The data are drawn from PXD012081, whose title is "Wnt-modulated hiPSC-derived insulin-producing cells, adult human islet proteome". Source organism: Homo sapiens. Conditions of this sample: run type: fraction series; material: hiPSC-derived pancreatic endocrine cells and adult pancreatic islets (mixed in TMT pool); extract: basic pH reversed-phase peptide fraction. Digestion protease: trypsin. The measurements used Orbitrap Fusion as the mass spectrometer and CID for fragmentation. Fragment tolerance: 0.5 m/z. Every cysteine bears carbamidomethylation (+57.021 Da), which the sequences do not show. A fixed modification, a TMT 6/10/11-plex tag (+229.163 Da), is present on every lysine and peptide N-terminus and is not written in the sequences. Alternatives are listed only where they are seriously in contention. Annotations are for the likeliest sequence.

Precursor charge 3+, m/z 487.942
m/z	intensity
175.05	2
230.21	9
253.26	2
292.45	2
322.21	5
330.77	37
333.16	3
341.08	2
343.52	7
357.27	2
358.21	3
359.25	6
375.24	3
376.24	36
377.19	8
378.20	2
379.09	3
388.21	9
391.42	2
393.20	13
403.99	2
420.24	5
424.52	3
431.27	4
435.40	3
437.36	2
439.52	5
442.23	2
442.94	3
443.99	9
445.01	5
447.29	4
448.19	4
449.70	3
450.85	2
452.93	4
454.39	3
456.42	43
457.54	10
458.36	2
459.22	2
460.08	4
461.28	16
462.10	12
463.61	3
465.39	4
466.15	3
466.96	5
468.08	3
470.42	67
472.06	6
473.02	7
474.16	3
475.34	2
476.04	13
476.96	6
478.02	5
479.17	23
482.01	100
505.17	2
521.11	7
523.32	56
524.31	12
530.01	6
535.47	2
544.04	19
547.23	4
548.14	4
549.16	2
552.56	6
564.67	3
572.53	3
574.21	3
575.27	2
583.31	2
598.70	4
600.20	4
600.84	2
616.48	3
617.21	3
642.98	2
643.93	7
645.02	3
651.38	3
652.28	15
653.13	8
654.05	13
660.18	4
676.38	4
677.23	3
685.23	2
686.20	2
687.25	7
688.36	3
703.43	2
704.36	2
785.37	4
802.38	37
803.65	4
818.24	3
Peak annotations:
330.77 y3++
376.24 y1
377.19 y1 isotope
388.21 y4++
393.20 b5-H2O++ or b5-NH3++
461.28 b6-H2O++
470.42 b6++
479.17 y6-H2O++
482.01 prec-H2O+++
523.32 y2
524.31 y2 isotope
544.04 b7++
802.38 b5
Proposed peptide: EQLSDHFK
Probability correct: 98%
Other contenders: none in contention
Calculated monoisotopic mass: 1460.8029 Da
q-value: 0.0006
Species: Homo sapiens
Measured neutral mass: 1460.804 Da
Residues whose order the peaks leave open: E1-S4